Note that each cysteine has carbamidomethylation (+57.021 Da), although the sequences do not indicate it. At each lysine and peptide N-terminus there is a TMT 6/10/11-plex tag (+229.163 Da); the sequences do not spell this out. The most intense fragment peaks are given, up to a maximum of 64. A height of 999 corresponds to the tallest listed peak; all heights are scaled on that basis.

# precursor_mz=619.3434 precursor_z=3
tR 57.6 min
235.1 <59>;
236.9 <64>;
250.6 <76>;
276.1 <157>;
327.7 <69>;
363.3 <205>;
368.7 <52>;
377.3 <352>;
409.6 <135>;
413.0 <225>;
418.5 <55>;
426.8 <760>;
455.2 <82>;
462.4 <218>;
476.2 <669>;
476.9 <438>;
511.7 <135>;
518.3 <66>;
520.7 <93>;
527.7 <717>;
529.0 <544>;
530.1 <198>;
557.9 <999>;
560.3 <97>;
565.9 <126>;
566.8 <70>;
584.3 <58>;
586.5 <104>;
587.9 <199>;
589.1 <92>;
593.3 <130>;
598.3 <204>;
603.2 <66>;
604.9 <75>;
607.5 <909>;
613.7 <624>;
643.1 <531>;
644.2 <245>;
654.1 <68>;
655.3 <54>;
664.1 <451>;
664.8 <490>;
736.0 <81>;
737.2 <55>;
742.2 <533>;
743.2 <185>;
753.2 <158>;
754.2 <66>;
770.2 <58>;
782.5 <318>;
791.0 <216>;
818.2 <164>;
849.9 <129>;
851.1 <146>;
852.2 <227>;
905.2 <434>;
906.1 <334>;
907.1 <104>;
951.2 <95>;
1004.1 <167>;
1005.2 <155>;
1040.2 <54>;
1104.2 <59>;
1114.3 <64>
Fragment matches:
b2++: 250.6
b4++: 327.7
b5++: 377.3
b6++: 426.8
b7++: 476.2
b12+++: 527.7
y4: 529.0
y4 isotope: 530.1
b8++: 557.9
b9-H2O++: 598.3
b9++: 607.5
y5: 643.1
y5 isotope: 644.2
b4: 654.1
b10++: 664.8
y13++: 736.0
y6: 742.2
y6 isotope: 743.2
b5: 753.2
b5 isotope: 754.2
b12++: 791.0
y7: 905.2
b8: 1114.3
Suggested sequence: RNPGVVVYVNPRPC
Est. probability: 0.99
Lower-ranked matches: none found
Modifications: only the fixed ones
Formula: C79[13C]4H135N24[15N]O21S
Calculated monoisotopic mass: 1855.0090 Da
Mass error: -0.3 ppm
Matched intensity: 58%
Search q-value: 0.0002
Protein: Large ribosomal subunit protein mL43 (Mrpl43, Q99N89)
Position in protein: 57-70
Protein's organism: Mus musculus
Precursor neutral mass: 1855.008 Da
Cleavage: one end was not made by the enzyme

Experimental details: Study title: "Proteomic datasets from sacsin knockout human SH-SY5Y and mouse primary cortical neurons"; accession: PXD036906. The sample was sourced from Mus musculus. Protein digestion was performed with trypsin. Precursor fragmentation: CID. Fragment m/z values are accurate only to about 0.5.